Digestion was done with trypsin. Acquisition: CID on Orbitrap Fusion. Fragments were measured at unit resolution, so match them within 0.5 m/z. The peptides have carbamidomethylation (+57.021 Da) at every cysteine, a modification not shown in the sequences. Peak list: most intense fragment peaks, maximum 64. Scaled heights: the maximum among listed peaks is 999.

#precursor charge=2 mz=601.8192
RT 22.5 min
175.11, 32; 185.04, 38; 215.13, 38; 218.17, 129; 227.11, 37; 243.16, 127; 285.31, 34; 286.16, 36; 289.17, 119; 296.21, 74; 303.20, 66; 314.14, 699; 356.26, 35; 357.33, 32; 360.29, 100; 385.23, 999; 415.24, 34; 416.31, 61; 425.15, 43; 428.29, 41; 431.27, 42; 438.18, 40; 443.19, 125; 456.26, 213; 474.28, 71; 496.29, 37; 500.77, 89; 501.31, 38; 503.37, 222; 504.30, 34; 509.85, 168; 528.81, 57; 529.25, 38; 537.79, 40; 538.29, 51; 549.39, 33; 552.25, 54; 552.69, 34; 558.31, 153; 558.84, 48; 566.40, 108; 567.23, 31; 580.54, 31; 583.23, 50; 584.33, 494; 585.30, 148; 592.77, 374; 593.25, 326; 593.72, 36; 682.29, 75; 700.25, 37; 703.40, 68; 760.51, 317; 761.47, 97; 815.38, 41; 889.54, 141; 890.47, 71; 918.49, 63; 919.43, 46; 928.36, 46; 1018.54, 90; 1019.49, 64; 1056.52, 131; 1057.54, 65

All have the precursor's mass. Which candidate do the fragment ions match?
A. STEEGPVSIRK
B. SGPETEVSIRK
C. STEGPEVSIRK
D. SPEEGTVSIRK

Select D (SPEEGTVSIRK). Ion matches (b and y): 9 for A, 7 for B, 9 for C and 15 for D.

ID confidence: 0.99
Fragment assignments: 314.14 b3; 592.77 parent-H2O++; 760.51 y7; 503.37 y4; 509.85 y9++; 558.31 y10++; 889.54 y8; 1056.52 b10; 443.19 b4; 761.47 y7 isotope; 1018.54 y9; 500.77 y9-H2O++; 682.29 b7-H2O; 296.21 b3-H2O; 890.47 y8 isotope; 703.40 y6; 303.20 y2; 1057.54 b10 isotope; 1019.49 y9 isotope; 416.31 y3; 583.23 b6-H2O; 425.15 b4-H2O; 185.04 b2; 700.25 b7; 504.30 y4 isotope; 285.31 y2-H2O; 415.24 a4